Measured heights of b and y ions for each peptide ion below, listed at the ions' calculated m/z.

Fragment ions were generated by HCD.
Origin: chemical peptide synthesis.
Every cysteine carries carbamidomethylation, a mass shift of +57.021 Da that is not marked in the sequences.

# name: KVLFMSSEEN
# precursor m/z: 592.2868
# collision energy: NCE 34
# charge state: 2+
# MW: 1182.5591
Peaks
m/z 133.061 (9999) y1
m/z 228.171 (886) b2
m/z 262.103 (1392) y2
m/z 341.255 (3924) b3
m/z 488.323 (2784) b4
m/z 619.364 (3544) b5
m/z 706.396 (1519) b6
m/z 793.428 (1519) b7
m/z 922.470 (3417) b8
m/z 1051.513 (1899) b9

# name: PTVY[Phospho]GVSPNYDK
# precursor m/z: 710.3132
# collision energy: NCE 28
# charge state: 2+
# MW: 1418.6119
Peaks
m/z 147.113 (2900) y1
m/z 199.108 (5000) b2
m/z 262.140 (3300) y2
m/z 298.176 (2099) b3
m/z 425.203 (1800) y3
m/z 539.246 (800) y4
m/z 541.206 (3000) b4
m/z 598.227 (1500) b5
m/z 611.263 (3701) y10++
m/z 636.299 (8100) y5
m/z 661.787 (2300) y11++
m/z 697.296 (2500) b6
m/z 723.331 (8300) y6
m/z 784.328 (2500) b7
m/z 822.399 (800) y7
m/z 879.421 (7001) y8
m/z 995.423 (1400) b9
m/z 1122.450 (9999) y9
m/z 1158.487 (400) b10
m/z 1221.519 (5898) y10
m/z 1273.514 (700) b11
m/z 1322.566 (2700) y11

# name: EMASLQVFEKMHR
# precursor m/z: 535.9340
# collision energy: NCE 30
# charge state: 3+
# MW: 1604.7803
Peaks
m/z 175.119 (1100) y1
m/z 261.090 (1200) b2
m/z 312.178 (600) y2
m/z 424.216 (1200) y6++
m/z 443.218 (900) y3
m/z 473.750 (1899) y7++
m/z 537.779 (4299) y8++
m/z 571.313 (1400) y4
m/z 594.321 (5800) y9++
m/z 637.837 (9398) y10++
m/z 673.356 (9999) y11++
m/z 700.356 (1200) y5
m/z 738.876 (500) y12++
m/z 847.424 (3000) y6
m/z 946.493 (1999) y7
m/z 1074.551 (600) y8

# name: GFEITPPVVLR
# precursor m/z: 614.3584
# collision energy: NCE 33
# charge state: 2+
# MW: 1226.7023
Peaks
m/z 175.119 (300) y1
m/z 205.097 (3300) b2
m/z 288.203 (100) y2
m/z 292.200 (200) y5++
m/z 334.140 (2600) b3
m/z 340.726 (1700) y6++
m/z 387.271 (200) y3
m/z 391.250 (200) y7++
m/z 447.224 (300) b4
m/z 548.271 (600) b5
m/z 583.393 (1000) y5
m/z 680.445 (9999) y6
m/z 781.493 (6699) y7
m/z 894.577 (2600) y8
m/z 1023.620 (800) y9

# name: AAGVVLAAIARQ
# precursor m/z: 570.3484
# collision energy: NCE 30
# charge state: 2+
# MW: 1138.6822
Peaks
m/z 143.081 (900) b2
m/z 147.076 (700) y1
m/z 200.103 (3401) b3
m/z 299.171 (6098) b4
m/z 303.178 (800) y2
m/z 374.215 (1899) y3
m/z 398.240 (2600) b5
m/z 421.266 (100) y8++
m/z 487.299 (2199) y4
m/z 511.324 (1100) b6
m/z 558.336 (5000) y5
m/z 582.361 (800) b7
m/z 629.373 (8900) y6
m/z 653.398 (400) b8
m/z 742.457 (9701) y7
m/z 766.482 (200) b9
m/z 841.525 (9999) y8
m/z 940.594 (300) y9
m/z 993.620 (500) b11
m/z 997.615 (1000) y10

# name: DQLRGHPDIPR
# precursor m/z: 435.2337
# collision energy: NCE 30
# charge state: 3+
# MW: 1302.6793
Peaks
m/z 175.119 (800) y1
m/z 244.093 (600) b2
m/z 272.172 (1899) y2
m/z 299.171 (9999) y5++
m/z 354.183 (1000) b6++
m/z 367.701 (100) y6++
m/z 385.256 (3899) y3
m/z 396.212 (200) y7++
m/z 402.709 (200) b7++
m/z 460.223 (1200) b8++
m/z 474.262 (300) y8++
m/z 500.283 (4699) y4
m/z 513.278 (400) b4
m/z 516.765 (200) b9++
m/z 530.804 (1300) y9++
m/z 570.299 (700) b5
m/z 597.336 (4199) y5
m/z 707.358 (4799) b6

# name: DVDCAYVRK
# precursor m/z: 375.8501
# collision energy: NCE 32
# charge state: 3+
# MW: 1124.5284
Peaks
m/z 147.113 (2800) y1
m/z 215.103 (1300) b2
m/z 283.176 (800) y4++
m/z 303.214 (2300) y2
m/z 318.695 (600) y5++
m/z 330.130 (300) b3
m/z 398.710 (1999) y6++
m/z 402.282 (3999) y3
m/z 456.224 (1700) y7++
m/z 565.346 (7597) y4
m/z 636.383 (9999) y5
m/z 796.413 (700) y6
m/z 911.440 (400) y7